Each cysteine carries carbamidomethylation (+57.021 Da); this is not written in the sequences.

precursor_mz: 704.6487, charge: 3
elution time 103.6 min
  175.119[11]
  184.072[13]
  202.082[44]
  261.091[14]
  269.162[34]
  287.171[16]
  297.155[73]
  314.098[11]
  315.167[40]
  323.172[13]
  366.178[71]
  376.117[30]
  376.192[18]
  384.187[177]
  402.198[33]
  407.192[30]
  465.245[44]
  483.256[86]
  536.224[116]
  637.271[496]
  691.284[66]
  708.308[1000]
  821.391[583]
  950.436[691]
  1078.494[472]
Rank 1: [+43.0058]-GTLSVMEDSAQEIATCNSR
P(correct): 0.80
Precursor neutral mass: 2110.924 Da
Matched peaks:
  175.119[11] <y1>
  184.072[13] <b2-H2O>
  202.082[44] <b2>
  261.091[14] <int(ME)>
  269.162[34] <?>
  287.171[16] <a3>
  297.155[73] <b3-H2O>
  314.098[11] <?>
  315.167[40] <b3>
  323.172[13] <?>
  366.178[71] <?>
  376.117[30] <int(MED)>
  376.192[18] <y3>
  384.187[177] <b4-H2O>
  402.198[33] <b4>
  407.192[30] <?>
  465.245[44] <?>
  483.256[86] <b5-H2O>
  536.224[116] <y4>
  637.271[496] <y5>
  691.284[66] <y6-NH3>
  708.308[1000] <y6>
  821.391[583] <y7>
  950.436[691] <y8>
  1078.494[472] <y9>

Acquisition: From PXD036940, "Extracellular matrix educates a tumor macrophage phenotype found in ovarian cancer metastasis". Species of origin: Homo sapiens. The sample: clinical group: ovarian cancer metastasis; extract: ECM enrichment, urea solubilization, trypsin digest. Digestion was done with trypsin. Analysis was carried out on Q Exactive.